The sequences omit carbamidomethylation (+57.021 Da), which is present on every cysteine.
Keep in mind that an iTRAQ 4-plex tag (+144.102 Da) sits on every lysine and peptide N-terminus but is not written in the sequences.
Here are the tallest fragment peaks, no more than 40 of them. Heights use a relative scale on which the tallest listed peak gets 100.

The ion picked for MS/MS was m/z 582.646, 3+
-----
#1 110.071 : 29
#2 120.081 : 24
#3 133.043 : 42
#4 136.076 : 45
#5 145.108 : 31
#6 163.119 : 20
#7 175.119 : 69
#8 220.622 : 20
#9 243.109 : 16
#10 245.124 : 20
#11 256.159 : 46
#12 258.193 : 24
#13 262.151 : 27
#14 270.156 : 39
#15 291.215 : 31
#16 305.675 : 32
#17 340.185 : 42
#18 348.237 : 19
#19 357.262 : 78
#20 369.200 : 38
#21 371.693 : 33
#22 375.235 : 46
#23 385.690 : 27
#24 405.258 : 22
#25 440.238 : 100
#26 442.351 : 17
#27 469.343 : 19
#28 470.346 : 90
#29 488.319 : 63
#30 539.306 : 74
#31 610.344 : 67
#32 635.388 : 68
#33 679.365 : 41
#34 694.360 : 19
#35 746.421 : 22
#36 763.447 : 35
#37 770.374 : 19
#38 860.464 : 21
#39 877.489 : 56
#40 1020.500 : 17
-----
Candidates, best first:
  SHAVACVNQFIISR	secure, 99%
Formula: C73[13C]3H124N23[15N]O21S
Calculated mass: 1744.9165 Da
Matched intensity: 63%
Cleavages seen: 12 of 13
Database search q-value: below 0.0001
Organism: Mus musculus
Precursor neutral mass: 1744.916 Da
Residues the ladder does not order: S1-H2
Assignments: imm. H at 110.07, imm. F at 120.08, imm. C(cam) at 133.04, whole tag at 145.11, y1+ at 175.12, b3++ at 220.62, int(NQ) at 243.11, y2-NH3+ at 245.12, y2+ at 262.15, b4++ at 270.16, b5++ at 305.68, b2+ at 369.20, y3+ at 375.24, b6++ at 385.69, b3+ at 440.24, y4+ at 488.32, b4+ at 539.31, b5+ at 610.34, y5+ at 635.39, y6-NH3+ at 746.42, y6+ at 763.45, b6+ at 770.37, y7-NH3+ at 860.46, y7+ at 877.49

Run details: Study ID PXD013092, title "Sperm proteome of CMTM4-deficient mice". Taxon: Mus musculus. Proteins were digested with trypsin. Instrument: Q Exactive.